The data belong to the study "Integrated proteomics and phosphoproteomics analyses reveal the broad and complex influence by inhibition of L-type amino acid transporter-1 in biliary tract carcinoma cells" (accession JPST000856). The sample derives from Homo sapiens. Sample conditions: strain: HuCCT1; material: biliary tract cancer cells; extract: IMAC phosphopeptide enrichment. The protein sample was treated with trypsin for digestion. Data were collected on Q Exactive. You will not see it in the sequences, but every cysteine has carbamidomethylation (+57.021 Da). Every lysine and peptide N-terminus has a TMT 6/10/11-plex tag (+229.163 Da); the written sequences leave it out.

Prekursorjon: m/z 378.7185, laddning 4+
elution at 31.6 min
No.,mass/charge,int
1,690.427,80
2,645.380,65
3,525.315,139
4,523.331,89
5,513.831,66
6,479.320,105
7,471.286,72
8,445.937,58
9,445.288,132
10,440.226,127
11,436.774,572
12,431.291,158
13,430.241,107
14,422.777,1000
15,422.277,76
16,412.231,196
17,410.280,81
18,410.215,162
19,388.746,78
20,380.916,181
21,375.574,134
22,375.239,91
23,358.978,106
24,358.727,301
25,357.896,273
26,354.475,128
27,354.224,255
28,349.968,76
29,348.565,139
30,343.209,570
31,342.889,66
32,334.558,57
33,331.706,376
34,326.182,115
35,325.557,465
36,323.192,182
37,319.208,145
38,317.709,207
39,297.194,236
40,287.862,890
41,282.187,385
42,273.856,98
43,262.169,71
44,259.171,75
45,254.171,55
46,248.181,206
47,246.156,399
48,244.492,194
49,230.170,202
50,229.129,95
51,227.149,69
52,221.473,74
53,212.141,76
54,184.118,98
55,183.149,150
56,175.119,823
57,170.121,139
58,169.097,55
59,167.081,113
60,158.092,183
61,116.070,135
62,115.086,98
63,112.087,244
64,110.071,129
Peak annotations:
- y1, 175.12
- b5-NH3++, 436.77
- y3, 343.21
- y2, 246.16
- b3-NH3++, 331.71
- precursor-H3PO4++++, 354.22
- immonium R-NH3, 112.09
- b5+++, 297.19
- tag ion, 230.17
- y4-H3PO4, 412.23
- y1-NH3, 158.09
- y5-H3PO4, 525.32
- b5++, 445.29
- immonium H, 110.07
- precursor-H3PO4++++ 13C, 354.48
- y3-NH3, 326.18
- b1++, 184.12
- y2-NH3, 229.13
- b2, 523.33
- b4++, 388.75
- b2++, 262.17
- b3+++, 227.15
Best match: HRRPLIS(+79.97)PAR, probability 0.99
Modified residues: phosphorylation on S7
Elemental formula: C60[13C]4H112N22[15N]O17P
Theoretical neutral mass: 1510.8449 Da
Mass error: +0.0 ppm
Explained intensity: 42%
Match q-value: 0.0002
Protein match: Transmembrane protein 201 (TMEM201, Q5SNT2)
Order not shown by the fragments: I6-S7